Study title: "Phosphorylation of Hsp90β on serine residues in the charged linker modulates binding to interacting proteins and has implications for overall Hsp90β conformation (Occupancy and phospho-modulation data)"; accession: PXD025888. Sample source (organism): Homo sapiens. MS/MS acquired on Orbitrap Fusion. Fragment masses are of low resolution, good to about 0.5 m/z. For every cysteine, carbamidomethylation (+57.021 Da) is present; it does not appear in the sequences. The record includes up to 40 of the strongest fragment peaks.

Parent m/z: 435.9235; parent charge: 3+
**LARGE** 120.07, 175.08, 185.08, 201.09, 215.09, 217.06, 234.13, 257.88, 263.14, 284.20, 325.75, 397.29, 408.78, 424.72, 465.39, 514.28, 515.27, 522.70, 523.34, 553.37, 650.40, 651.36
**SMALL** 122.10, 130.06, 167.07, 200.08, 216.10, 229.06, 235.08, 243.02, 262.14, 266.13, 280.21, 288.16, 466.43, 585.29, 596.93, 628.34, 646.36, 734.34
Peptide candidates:
1) NFDLR(+10)PGVIVR(+10) | 99%
Modifications: a heavy SILAC label on R5 and a heavy SILAC label on R11 | Theoretical neutral mass: 1304.7468 Da | Mass error: +1.4 ppm | Cleavages seen: 8 of 10 | Observed mass: 1304.749 Da | Order not shown by the fragments: N1-F2, G7-V8
Marked peaks:
y1 +R(+10)	185.08
y2 +V	284.20
y3 +I	397.29
y5 +GV	553.37
y6 +P	650.40
y6++	325.75
y7++ +R(+10)	408.78
y8++ +L	465.39
y9++ +D	522.70
b2 +NF	262.14
y1-H2O	167.07
y2-H2O	266.13
a2	234.13
imm F	120.07
y6 isotope	651.36